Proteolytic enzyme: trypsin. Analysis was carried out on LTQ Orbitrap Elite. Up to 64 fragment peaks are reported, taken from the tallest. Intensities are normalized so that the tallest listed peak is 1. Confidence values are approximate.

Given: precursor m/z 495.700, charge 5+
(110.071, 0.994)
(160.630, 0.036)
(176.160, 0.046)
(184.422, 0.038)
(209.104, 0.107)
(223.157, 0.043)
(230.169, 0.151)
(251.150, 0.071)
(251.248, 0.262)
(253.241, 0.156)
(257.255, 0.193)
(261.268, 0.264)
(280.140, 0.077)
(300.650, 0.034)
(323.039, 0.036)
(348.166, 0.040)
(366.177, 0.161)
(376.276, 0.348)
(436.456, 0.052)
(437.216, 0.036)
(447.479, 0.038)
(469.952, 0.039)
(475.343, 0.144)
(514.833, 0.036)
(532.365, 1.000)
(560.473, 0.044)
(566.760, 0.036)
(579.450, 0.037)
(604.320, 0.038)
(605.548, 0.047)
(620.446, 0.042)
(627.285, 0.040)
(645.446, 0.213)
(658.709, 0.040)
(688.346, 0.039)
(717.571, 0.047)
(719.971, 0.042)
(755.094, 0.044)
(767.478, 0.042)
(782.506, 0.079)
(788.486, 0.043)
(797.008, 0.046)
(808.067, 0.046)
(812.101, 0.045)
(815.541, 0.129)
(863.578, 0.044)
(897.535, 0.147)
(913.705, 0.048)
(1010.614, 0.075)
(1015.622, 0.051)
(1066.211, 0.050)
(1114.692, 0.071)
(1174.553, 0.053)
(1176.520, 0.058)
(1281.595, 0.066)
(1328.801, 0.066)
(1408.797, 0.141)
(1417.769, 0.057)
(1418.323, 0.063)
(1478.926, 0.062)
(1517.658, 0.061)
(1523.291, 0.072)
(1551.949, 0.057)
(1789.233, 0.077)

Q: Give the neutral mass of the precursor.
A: Neutral mass: 2473.464 Da; formula: (m/z − 1.00728) × 5.

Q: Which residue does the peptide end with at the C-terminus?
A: K (lysine).

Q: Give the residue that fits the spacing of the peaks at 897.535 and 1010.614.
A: The spacing comes out at 113.079. That corresponds to leucine or isoleucine (L/I), residue mass 113.084.

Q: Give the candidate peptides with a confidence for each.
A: {"[TMT6plex]-K[TMT6plex]LDEAVAAAHLDHLGVK[TMT6plex]": 0.99}

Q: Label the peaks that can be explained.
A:
376.276 → y1
475.343 → y2
532.365 → y3
645.446 → y4
782.506 → y5
897.535 → y6
1010.614 → y7
815.541 → b3
1015.622 → b5
1114.692 → b6
209.104 → int. AH
223.157 → int. HL-CO
251.150 → int. HL
280.140 → int. AAH
366.177 → int. HLD
437.216 → int. AHLD
110.071 → imm H
230.169 → cleaved tag

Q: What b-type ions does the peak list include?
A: b3, b5 and b6.